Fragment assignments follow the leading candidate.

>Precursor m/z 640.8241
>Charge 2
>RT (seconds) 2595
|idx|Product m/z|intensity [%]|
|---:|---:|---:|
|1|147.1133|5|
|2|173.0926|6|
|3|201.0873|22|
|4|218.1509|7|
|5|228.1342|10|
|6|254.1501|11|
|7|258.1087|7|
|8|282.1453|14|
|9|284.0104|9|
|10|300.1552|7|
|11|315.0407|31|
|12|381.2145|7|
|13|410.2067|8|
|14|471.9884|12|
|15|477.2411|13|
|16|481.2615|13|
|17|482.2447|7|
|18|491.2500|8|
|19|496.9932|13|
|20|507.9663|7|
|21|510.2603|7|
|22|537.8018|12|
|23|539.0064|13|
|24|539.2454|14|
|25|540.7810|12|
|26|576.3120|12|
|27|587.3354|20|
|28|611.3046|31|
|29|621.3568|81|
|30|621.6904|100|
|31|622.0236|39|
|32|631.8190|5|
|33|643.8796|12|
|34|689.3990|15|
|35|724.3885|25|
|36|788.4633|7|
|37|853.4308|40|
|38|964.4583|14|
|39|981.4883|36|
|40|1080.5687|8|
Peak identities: 147.1133: y1, 218.1509: y2, 381.2145: y3, 510.2603: y4, 611.3046: y5, 724.3885: y6, 853.4308: y7, 981.4883: y8, 491.2500: y8++, 1080.5687: y9, 540.7810: y9++, 201.0873: b2, 300.1552: b3, 964.4583: y8-NH3, 482.2447: y8-H2O++, 282.1453: b3-H2O, 410.2067: b4-H2O, 539.2454: b5-H2O, 173.0926: a2, 631.8190: precursor-H2O++, 228.1342: int VQ, 258.1087: int QE
Sequence: EAVQEITEYAK
Est. probability: 99%
Mods: none
Elemental formula: C56H89N13O21
Precursor error: +3.2 ppm
Explained intensity: 42%
Bonds covered: 9 of 10
Organism: Homo sapiens

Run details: The sample was taken from Homo sapiens. For these spectra the fragmentation method was HCD.